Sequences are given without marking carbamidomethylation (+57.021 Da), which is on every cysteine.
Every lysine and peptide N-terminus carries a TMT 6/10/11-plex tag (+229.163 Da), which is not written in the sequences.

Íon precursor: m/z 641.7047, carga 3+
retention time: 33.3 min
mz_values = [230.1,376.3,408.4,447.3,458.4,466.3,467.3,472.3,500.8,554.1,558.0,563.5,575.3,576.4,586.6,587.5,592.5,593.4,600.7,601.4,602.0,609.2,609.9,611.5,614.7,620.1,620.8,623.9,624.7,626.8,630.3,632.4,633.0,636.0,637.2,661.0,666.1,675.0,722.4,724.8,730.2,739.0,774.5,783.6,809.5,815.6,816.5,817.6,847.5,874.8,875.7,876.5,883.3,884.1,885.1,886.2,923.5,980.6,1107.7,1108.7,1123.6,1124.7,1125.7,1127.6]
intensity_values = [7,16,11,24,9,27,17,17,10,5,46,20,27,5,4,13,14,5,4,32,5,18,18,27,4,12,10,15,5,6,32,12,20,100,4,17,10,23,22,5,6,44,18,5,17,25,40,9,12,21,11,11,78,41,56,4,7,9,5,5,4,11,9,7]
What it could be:
1) KNNQGNSFQAK	0.99
Precursor mass error: -1.0 ppm | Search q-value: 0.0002 | Protein's organism: Homo sapiens | Measured neutral mass: 1922.092 Da | Order taken from the database: none
Ions assigned:
376.3 y1
408.4 b3 2+
447.3 y2
472.3 b4 2+
500.8 b5 2+
558.0 b6 2+
575.3 y3
576.4 y3 isotope
587.5 b1
592.5 b7-H2O 2+
601.4 b7 2+
636.0 parent-H2O 3+
666.1 b8-H2O 2+
675.0 b8 2+
722.4 y4
739.0 b9 2+
774.5 b10 2+
809.5 y5
815.6 b3
923.5 y6
980.6 y7

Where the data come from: Species of origin: Homo sapiens. Sample conditions: fraction: 17. The protease used was trypsin. Data were collected with CID fragmentation on Orbitrap Fusion Lumos. Fragment tolerance: 0.5 m/z.